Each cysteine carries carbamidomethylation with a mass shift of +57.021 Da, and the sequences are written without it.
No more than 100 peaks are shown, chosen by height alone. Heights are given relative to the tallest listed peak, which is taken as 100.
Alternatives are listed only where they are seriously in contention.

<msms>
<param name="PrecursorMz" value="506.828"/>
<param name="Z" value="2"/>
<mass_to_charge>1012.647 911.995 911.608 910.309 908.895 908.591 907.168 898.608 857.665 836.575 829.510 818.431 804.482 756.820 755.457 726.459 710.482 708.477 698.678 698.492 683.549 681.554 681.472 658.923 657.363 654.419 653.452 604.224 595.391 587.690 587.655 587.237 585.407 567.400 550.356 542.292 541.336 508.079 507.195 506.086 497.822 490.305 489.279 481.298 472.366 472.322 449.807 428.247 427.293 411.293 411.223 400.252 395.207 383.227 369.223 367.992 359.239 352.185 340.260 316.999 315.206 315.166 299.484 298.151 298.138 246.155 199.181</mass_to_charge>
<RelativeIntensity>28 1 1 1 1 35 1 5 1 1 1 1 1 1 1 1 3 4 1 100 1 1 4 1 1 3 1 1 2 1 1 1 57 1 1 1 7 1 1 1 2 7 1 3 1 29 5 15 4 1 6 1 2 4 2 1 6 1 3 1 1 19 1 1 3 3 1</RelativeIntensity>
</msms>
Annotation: 246.155 = y2 | 298.138 = b2-NH3 | 315.166 = b2 | 340.260 = int(LIL) | 359.239 = y3 | 400.252 = a3 | 411.223 = b3-NH3 | 411.293 = int(ILIA) | 427.293 = int(K[+72.0211]LI) | 428.247 = b3 | 449.807 = y7^2+ | 472.322 = y4 | 497.822 = parent-H2O^2+ | 541.336 = b4 | 585.407 = y5 | 654.419 = b5 | 681.472 = y6-NH3 | 698.492 = y6 | 898.608 = y7 | 1012.647 = parent
Peptide candidates:
  NK[+72.0211]LILIAR - 0.75
  another sequence or form - 0.25
Neutral mass: 1011.641 Da

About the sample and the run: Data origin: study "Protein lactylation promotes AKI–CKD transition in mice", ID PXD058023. The sample originates from Mus musculus. Conditions of this sample: material: kidney. Digestion was done with trypsin. Spectra from timsTOF Pro. Fragment m/z values are singly charged equivalents where a charge could be assigned, and as recorded otherwise.